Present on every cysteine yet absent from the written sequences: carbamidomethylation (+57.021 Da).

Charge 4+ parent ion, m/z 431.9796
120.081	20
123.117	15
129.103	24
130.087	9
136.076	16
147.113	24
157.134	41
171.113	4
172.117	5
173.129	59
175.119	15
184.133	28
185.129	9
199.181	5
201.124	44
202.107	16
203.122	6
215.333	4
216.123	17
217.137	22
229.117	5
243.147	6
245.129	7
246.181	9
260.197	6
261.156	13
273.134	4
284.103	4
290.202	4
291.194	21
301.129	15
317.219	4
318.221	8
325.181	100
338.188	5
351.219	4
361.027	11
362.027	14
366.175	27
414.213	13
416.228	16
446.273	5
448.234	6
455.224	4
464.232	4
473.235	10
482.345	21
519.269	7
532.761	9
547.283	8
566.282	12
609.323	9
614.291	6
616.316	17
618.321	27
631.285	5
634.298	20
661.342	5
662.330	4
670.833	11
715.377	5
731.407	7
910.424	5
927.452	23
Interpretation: ALSLIYHPDKNPDNK
Match probability: 0.99
Modified residues: none | Calculated mass: 1723.8893 Da | Backbone bonds with an ion: 9 of 14 | Protein: DnaJ-like/ Sec63 translocase subunit (Esi_0063_0098, D7G5A7) | Location: 125-139 | Species: Ectocarpus siliculosus | Precursor neutral mass: 1723.889 Da | Residues whose order the peaks leave open: A1-L2, S3-L4, P8-D9, K10-N11, P12-D13
Fragment assignments: y1-H2O+ = 129.103, y1-NH3+ = 130.087, immonium Y = 136.076, y1+ = 147.113, a2+ = 157.134, b2+ = 185.129, y2-H2O+ = 243.147, y2+ = 261.156, int IYH = 414.213, y4-H2O+ = 455.224, y8++ = 464.232, y4+ = 473.235, y9++ = 532.761, y10++ = 614.291, b11-NH3++ = 618.321, y11++ = 670.833, y6+ = 715.377, y8-NH3+ = 910.424, y8+ = 927.452

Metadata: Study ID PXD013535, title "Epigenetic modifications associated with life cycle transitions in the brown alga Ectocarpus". The sample was prepared from Ectocarpus siliculosus. Sample conditions: strain: Ec32; material: histones from isolated nuclei; extract: acid-extracted histones, SDS-PAGE gel band, protease digest. For digestion, trypsin was used. Recorded with HCD fragmentation (instrument: Q Exactive HF-X).